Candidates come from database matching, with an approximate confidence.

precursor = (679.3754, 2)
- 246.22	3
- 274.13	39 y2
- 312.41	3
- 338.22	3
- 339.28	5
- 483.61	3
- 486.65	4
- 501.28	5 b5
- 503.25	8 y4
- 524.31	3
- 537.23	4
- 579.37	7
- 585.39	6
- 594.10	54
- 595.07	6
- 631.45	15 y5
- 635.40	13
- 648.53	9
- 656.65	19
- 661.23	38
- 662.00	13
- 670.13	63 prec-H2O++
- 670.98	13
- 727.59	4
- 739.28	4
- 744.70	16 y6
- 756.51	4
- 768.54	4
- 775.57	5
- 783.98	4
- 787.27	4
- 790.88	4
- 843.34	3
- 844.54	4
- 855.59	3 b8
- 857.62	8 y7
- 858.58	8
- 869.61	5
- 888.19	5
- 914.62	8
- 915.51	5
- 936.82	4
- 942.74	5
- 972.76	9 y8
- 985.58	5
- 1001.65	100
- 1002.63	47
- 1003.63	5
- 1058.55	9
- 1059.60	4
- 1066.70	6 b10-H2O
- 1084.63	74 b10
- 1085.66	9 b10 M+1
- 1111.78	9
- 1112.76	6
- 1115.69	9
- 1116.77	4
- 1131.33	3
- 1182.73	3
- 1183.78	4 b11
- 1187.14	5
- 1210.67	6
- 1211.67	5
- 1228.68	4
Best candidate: LGNTDIIKNDVR, 99%
Molecular formula: C57H100N18O20 | Precursor error: +0.1 ppm | Bonds covered: 7 of 11 | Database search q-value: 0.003 | Precursor neutral mass: 1356.736 Da | Cleavage: one end was not made by the enzyme | Stretches of unproven order: L1-T4, N9-D10

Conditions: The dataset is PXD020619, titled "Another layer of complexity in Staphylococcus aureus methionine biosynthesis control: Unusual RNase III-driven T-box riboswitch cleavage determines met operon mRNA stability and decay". The material is from Staphylococcus aureus subsp. aureus str. Newman. Conditions of this sample: strain: Newman; material: cells; medium: chemically defined medium without methionine; treatment: methionine addition after methionine deprivation; dose: 10 mM methionine. Digestion enzyme: trypsin. Fragments were measured at unit resolution, so match them within 0.5 m/z.